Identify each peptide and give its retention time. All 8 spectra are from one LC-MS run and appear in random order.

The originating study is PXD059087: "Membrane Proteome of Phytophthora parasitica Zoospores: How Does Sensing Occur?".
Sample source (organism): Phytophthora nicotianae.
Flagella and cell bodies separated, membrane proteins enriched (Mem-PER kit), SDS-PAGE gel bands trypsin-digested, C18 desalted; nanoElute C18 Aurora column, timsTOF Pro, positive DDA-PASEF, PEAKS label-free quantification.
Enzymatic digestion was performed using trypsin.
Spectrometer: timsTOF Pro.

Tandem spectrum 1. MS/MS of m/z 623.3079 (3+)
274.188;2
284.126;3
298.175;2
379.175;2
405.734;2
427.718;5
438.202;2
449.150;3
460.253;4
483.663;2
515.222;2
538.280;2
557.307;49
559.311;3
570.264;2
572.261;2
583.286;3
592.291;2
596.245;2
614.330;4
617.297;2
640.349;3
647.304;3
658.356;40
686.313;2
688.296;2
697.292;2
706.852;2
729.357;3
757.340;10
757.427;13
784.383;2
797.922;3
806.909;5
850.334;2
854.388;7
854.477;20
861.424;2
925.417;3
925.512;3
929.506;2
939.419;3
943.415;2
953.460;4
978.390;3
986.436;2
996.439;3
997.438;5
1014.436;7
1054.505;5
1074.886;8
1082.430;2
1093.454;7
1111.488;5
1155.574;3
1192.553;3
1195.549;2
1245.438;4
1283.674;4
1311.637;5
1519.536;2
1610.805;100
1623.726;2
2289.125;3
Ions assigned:
274.188: y_2
460.253: y_4
557.307: y_5
658.356: y_6
757.427: y_7
854.477: y_8
925.512: y_9
1155.574: y_11
1283.674: y_12
706.852: y_13^2
1610.805: y_15
943.415: b_8
1014.436: b_9
1111.488: b_10
640.349: y_6-18
861.424: y_16-17^2
438.202: b_4-18
996.439: b_9-18
1192.553: b_11-18
647.304: b_12-18^2
617.297: parent-18^3
284.126: internal-DAP
298.175: internal-PVT
Best hit: EQPTEKDDAPVTPGEVR, probability 99%
Retention time: 12.0 min

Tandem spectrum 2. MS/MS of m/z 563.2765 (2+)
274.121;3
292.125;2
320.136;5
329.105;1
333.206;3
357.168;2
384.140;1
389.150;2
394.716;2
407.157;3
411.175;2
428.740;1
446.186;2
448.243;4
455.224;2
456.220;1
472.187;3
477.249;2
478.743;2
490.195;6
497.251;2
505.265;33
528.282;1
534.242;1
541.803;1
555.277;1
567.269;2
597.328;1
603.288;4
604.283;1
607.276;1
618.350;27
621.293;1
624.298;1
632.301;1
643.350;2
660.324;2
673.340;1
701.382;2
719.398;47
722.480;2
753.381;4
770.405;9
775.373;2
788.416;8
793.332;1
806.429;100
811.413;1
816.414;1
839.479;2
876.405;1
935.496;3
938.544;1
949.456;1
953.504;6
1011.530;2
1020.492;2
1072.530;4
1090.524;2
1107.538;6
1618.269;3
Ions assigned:
448.243: y_4
505.265: y_5
618.350: y_6
719.398: y_7
806.429: y_8
953.504: y_9
477.249: y_9^2
407.157: b_4
621.293: b_6
793.332: b_8
701.382: y_7-18
788.416: y_8-18
394.716: y_8-18^2
935.496: y_9-18
497.251: y_10-17^2
389.150: b_4-18
490.195: b_5-18
603.288: b_6-18
Best hit: DGFSTIGDSVK, probability 99%
Retention time: 22.4 min

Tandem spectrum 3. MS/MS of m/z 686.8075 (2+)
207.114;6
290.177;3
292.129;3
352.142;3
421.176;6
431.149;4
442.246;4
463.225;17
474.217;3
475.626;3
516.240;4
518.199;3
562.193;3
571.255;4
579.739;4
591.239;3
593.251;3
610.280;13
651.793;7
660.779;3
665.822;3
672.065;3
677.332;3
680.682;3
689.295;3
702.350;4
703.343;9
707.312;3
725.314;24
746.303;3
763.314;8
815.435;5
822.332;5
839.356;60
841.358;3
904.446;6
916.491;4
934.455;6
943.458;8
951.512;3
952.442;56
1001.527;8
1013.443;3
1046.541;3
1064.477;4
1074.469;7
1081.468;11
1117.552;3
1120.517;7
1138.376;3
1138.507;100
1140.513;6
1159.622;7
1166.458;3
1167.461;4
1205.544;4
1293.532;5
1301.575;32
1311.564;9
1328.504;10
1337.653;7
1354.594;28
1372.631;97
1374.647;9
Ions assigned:
610.280: y_5
725.314: y_6
839.356: y_7
952.442: y_8
1081.468: y_9
1138.507: y_10
1301.575: y_11
292.129: b_3
421.176: b_4
763.314: b_7
593.251: y_5-17
707.312: y_6-18
822.332: y_7-17
516.240: b_5-18
746.303: b_7-17
207.114: a_2
Best hit: AYGELNN[Deamidated]FSNDK, probability 98%
Retention time: 19.3 min

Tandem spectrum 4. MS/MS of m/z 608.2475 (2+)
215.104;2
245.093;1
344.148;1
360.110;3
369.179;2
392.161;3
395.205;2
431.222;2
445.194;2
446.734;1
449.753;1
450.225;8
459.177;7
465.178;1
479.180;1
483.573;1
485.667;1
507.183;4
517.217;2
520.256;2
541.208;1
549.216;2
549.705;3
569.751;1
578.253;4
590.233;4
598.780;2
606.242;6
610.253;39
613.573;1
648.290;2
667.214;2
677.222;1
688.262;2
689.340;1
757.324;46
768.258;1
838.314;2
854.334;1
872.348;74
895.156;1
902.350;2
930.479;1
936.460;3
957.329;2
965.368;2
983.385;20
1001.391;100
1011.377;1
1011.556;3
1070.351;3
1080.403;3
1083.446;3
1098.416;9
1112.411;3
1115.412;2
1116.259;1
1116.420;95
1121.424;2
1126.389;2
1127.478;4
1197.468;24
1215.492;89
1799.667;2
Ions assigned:
450.225: y_4
610.253: y_5
757.324: y_6
872.348: y_7
1001.391: y_8
1116.420: y_9
215.104: b_2
344.148: b_3
459.177: b_4
606.242: b_5
854.334: y_7-18
983.385: y_8-18
1098.416: y_9-18
549.705: y_9-18^2
578.253: a_5
1215.492: parent
Best hit: VDEDFC[Carbamidomethyl]DSTK, probability 99%
Retention time: 11.6 min

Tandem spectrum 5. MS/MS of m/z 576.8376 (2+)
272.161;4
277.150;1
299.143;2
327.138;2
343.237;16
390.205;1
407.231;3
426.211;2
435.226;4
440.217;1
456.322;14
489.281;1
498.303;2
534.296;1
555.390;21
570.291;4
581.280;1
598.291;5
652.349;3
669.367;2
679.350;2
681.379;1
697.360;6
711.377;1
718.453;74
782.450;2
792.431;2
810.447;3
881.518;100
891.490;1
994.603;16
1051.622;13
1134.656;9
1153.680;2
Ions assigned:
343.237: y_3
456.322: y_4
555.390: y_5
718.453: y_6
881.518: y_7
994.603: y_8
1051.622: y_9
272.161: b_3
435.226: b_4
598.291: b_5
697.360: b_6
810.447: b_7
679.350: b_6-18
792.431: b_7-18
407.231: a_4
669.367: a_6
782.450: a_7
299.143: internal-YY-28
327.138: internal-YY
Best hit: TGLYYVLPVK, probability 99%
Retention time: 31.7 min

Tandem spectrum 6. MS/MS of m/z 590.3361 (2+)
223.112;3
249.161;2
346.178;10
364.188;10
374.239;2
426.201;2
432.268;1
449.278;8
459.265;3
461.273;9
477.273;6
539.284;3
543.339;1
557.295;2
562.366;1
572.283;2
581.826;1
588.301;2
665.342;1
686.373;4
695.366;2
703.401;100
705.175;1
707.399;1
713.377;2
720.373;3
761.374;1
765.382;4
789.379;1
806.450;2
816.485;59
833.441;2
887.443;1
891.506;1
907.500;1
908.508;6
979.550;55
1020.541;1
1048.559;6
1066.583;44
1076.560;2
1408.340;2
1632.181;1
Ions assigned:
374.239: y_3
461.273: y_4
703.401: y_6
816.485: y_7
979.550: y_8
1066.583: y_9
364.188: b_3
477.273: b_4
686.373: y_6-17
346.178: b_3-18
459.265: b_4-18
449.278: a_4
581.826: parent-17^2
Best hit: LSYILESNIK, probability 99%
Retention time: 27.2 min

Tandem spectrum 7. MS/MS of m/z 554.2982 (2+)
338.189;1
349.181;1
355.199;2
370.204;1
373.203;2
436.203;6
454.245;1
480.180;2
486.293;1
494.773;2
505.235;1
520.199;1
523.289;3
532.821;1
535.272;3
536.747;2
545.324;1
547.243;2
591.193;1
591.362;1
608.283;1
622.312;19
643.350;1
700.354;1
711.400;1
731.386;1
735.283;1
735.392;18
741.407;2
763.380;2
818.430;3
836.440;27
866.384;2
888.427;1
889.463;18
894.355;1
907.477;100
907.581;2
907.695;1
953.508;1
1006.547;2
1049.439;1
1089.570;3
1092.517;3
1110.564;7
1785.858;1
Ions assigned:
436.203: y_4
535.272: y_5
622.312: y_6
735.392: y_7
836.440: y_8
907.477: y_9
454.245: y_9^2
1006.547: y_10
373.203: b_4
486.293: b_5
818.430: y_8-18
889.463: y_9-18
494.773: y_10-18^2
355.199: b_4-18
741.407: b_8-18
Best hit: TVATLSVSSDK, probability 99%
Retention time: 13.4 min

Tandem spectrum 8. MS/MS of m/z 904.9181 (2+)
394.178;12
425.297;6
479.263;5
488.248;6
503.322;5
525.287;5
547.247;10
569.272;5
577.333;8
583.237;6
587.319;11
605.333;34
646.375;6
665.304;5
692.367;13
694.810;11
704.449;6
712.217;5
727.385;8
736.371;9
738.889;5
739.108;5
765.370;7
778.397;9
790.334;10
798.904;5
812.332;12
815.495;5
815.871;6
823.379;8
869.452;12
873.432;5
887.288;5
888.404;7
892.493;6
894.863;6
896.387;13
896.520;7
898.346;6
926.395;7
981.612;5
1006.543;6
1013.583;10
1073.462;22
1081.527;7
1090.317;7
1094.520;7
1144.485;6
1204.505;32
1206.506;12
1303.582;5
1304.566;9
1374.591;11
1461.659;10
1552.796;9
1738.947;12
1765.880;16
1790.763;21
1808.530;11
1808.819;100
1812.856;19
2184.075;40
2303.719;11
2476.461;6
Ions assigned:
394.178: y_3
926.395: y_8
1073.462: y_9
1204.505: y_10
1303.582: y_11
1374.591: y_12
1461.659: y_13
823.379: y_15^2
605.333: b_6
736.371: b_7
488.248: b_5-18
587.319: b_6-18
1081.527: b_10-18
1808.819: parent
Best hit: YLASAVMFDTTTNSC[Carbamidomethyl]K, probability 99%
Retention time: 29.2 min